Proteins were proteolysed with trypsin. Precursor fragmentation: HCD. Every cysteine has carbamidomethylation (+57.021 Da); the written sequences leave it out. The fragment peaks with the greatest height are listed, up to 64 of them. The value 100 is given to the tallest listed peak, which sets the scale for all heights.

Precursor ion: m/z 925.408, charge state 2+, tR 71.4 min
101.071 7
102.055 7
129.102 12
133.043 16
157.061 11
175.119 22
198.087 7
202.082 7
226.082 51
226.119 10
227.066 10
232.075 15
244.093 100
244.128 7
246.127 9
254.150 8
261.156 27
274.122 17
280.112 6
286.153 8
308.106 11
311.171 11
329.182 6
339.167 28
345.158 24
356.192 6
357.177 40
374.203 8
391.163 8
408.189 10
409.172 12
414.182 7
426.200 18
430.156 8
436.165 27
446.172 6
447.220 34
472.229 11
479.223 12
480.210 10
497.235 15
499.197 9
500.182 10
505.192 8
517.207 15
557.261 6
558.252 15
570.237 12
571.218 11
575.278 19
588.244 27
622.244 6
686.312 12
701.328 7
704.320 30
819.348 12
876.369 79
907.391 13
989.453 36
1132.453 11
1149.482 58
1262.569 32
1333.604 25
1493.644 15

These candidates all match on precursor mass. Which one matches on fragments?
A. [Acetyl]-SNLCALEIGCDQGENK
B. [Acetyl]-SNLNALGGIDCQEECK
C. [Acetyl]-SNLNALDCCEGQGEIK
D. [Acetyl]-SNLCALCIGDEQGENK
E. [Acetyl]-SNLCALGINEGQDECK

Result: D, [Acetyl]-SNLCALCIGDEQGENK. Match counts for b and y ions: 12 for A, 3 for B, 3 for C, 16 for D and 9 for E.

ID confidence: 0.99
Fragment annotation: 261.156: y2 | 447.220: y4 | 575.278: y5 | 704.320: y6 | 819.348: y7 | 876.369: y8 | 989.453: y9 | 1149.482: y10 | 1262.569: y11 | 1333.604: y12 | 1493.644: y13 | 244.093: b2 | 357.177: b3 | 517.207: b4 | 588.244: b5 | 701.328: b6 | 129.102: y1-H2O | 244.128: y2-NH3 | 558.252: y5-NH3 | 686.312: y6-H2O | 1132.453: y10-NH3 | 226.082: b2-H2O | 227.066: b2-NH3 | 339.167: b3-H2O | 499.197: b4-H2O | 500.182: b4-NH3 | 570.237: b5-H2O | 571.218: b5-NH3 | 102.055: a1 | 329.182: a3 | 232.075: internal-CA | 246.127: internal-LC-CO | 274.122: internal-LC | 345.158: internal-LCA | 430.156: internal-GDEQ | 446.172: internal-CIGD | 505.192: internal-CALC | 101.071: Imm-Q | 133.043: Imm-C(cam)